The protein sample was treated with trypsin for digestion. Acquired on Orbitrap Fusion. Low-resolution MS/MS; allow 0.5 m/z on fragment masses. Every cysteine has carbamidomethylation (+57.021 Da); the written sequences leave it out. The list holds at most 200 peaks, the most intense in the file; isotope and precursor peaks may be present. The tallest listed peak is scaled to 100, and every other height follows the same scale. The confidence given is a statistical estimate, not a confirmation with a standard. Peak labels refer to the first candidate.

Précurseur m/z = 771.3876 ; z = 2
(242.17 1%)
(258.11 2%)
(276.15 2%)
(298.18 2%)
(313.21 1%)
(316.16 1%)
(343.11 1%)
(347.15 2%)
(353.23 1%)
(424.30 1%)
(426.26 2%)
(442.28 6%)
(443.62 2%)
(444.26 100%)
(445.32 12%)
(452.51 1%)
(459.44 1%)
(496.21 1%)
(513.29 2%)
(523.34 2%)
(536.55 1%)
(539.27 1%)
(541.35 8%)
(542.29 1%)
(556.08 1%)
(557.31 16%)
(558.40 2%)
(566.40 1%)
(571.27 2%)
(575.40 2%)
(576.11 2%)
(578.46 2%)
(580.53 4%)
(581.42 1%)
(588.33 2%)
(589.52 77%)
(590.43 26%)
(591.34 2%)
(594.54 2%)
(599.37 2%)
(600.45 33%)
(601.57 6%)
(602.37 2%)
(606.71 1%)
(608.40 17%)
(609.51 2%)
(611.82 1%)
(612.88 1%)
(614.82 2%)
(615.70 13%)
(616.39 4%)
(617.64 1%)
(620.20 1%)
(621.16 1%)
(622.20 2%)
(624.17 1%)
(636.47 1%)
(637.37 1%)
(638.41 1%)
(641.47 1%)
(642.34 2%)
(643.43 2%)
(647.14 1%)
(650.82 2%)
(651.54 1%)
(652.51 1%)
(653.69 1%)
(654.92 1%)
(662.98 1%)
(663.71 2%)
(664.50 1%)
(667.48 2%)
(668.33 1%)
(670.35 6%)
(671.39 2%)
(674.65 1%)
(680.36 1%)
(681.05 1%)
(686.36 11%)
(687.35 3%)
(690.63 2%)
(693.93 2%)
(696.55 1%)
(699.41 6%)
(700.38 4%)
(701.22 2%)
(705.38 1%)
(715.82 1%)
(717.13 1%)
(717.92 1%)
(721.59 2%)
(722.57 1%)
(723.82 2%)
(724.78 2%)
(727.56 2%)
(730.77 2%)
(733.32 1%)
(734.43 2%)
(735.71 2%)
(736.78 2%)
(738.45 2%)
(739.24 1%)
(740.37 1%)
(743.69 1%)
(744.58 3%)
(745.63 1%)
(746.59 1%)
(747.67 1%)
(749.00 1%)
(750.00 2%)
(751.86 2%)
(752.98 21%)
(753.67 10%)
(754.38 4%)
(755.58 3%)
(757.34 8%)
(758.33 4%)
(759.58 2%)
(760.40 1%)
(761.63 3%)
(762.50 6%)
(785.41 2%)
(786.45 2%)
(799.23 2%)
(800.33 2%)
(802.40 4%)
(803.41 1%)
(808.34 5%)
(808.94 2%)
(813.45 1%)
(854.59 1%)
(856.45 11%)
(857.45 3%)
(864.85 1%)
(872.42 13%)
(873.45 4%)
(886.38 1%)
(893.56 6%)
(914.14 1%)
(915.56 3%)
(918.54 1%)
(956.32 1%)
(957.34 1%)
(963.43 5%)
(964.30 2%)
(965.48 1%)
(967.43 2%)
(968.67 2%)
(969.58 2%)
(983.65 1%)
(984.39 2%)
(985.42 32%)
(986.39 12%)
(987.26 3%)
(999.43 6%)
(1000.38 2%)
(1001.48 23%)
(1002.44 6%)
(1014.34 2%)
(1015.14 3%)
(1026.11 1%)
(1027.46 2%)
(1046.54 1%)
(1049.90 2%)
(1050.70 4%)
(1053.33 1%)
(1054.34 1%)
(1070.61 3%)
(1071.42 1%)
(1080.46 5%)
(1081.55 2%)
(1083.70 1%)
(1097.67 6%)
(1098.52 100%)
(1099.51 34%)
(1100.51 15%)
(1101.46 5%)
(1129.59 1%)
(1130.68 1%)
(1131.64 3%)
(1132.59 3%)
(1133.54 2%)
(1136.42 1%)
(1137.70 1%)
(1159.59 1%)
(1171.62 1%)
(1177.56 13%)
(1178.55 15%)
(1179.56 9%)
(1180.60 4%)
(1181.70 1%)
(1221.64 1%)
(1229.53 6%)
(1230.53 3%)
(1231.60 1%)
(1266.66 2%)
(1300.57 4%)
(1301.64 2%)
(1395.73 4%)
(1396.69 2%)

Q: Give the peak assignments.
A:
ion	m/z
y4	444.26
y5 +I	557.31
y6 +E	686.36
y8 +DA	872.42
y9 +E	1001.48
y10 +V	1100.51
y11 +E	1229.53
y11^2	615.70
y12 +A	1300.57
y12^2	650.82
b5	442.28
b6 +V	541.35
b7 +E	670.35
b8 +D	785.41
b9 +A	856.45
b10 +E	985.42
b11 +I	1098.52
b14 +PAE	1395.73
y4-H2O	426.26
b11-H2O	1080.46
b12-H2O	1177.56
b12-NH3	1178.55
prec-H2O^2	762.50
y4 M+1	445.32
b6 M+1	542.29
y5 M+1	558.40
b7 M+1	671.39
y6 M+1	687.35
b9 M+1	857.45
y8 M+1	873.45
b10 M+1	986.39
y9 M+1	1002.44
b11-H2O M+1	1081.55
b11 M+1	1099.51
y10 M+1	1101.46
b12-NH3 M+1	1179.56
y11 M+1	1230.53
y12 M+1	1301.64
b14 M+1	1396.69

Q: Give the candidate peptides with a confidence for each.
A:
- AAVAEVEDAEIPAEK (very high, 99%)

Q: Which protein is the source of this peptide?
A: Histidine kinase/HSP90-like ATPase domain-containing protein (KP509_31G021500, A0A8T2QW36), residues 94 to 108.

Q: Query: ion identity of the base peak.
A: m/z 1098.52 is labelled b11, which refers to the first 11 residues (AAVAEVEDAEI), charge 1+.

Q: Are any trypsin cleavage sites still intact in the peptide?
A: None were missed.

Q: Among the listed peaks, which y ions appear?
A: y4, y5, y6, y8, y9, y10, y11 and y12.